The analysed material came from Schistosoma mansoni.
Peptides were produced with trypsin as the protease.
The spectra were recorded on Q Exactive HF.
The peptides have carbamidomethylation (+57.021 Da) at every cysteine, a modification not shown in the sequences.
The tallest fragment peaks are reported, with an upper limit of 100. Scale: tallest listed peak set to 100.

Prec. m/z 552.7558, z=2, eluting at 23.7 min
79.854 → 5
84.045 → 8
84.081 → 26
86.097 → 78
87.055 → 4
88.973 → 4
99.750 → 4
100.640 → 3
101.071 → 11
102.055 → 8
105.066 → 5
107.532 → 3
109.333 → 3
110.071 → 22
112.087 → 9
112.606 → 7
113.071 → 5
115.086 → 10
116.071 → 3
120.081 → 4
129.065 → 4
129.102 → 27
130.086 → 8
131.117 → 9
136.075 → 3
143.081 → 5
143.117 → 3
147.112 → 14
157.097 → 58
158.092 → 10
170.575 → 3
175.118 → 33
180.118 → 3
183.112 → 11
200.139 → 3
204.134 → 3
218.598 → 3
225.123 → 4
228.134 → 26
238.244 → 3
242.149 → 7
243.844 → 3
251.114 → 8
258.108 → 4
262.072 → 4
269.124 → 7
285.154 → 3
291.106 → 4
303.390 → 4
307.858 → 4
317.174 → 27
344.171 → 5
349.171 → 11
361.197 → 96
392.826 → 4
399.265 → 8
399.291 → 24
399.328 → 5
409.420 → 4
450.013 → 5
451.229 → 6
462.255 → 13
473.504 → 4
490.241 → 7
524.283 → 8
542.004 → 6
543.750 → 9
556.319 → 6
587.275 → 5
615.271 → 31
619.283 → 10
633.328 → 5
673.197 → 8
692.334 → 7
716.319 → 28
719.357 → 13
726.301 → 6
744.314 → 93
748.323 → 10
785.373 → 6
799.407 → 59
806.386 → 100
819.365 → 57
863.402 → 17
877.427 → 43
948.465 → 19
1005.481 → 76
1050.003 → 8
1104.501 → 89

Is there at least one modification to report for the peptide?
No modification to report.

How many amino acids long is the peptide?
It has 8 residues.

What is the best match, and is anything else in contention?
ERAEEEWR, very high, 99%

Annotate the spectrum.
  84.05 imm. E-H2O
  102.06 a1
  112.09 imm. R-NH3
  158.09 y1-NH3
  175.12 y1
  269.12 b2-NH3
  344.17 y2-NH3
  361.20 y2
  490.24 y3
  543.75 precursor-H2O^2
  587.28 a5
  615.27 b5
  619.28 y4
  716.32 a6
  726.30 b6-H2O
  744.31 b6
  748.32 y5
  819.37 y6
  1104.50 precursor
Likely also present: VGAASEQLSDK, charge 2, m/z 552.78; its peaks: y1 147.11, b2 157.10, b3 228.13, y3 349.17, y4 462.26, y6 719.36, y7 806.39, y8 877.43, y9 948.47, y10 1005.48